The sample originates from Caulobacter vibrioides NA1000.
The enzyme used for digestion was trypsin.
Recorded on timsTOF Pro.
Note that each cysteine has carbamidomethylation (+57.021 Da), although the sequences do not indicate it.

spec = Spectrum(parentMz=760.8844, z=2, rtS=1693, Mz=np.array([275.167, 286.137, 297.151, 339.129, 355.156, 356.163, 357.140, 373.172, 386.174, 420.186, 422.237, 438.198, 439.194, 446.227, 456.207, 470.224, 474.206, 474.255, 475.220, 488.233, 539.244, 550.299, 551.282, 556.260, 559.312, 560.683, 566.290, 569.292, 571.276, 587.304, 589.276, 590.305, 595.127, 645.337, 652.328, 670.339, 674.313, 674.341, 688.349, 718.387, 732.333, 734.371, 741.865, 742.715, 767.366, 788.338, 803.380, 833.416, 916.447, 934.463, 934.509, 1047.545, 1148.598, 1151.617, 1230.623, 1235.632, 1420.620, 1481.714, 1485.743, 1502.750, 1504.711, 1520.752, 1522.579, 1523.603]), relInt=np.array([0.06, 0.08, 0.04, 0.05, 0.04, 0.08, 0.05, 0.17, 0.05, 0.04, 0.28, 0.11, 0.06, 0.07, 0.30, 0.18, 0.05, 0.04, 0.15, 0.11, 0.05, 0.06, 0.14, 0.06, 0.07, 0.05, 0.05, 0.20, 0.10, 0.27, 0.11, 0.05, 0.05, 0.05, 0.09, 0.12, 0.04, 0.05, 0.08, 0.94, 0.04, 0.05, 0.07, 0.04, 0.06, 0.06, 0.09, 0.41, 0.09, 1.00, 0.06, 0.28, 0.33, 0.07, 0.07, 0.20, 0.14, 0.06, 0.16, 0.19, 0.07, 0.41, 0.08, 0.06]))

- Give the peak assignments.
  - 275.167: y2 +QK
- 422.237: y3 +F
- 550.299: y4 +Q
- 718.387: y6 +PA
- 833.416: y7 +D
- 934.463: y8 +T
- 1047.545: y9 +I
- 1148.598: y10 +T
- 1235.632: y11 +S
- 286.137: b3 +VDA
- 373.172: b4 +S
- 587.304: b6 +TI
- 688.349: b7 +T
- 803.380: b8 +D
- 916.447: y8-H2O
- 566.290: y10-NH3++
- 355.156: b4-H2O
- 456.207: b5-H2O
- 569.292: b6-H2O
- 670.339: b7-H2O
- 559.312: a6
- 1520.752: precursor

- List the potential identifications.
  * VDASTITDPAQFQK (99%)

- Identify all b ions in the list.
  b3, b4, b6, b7 and b8.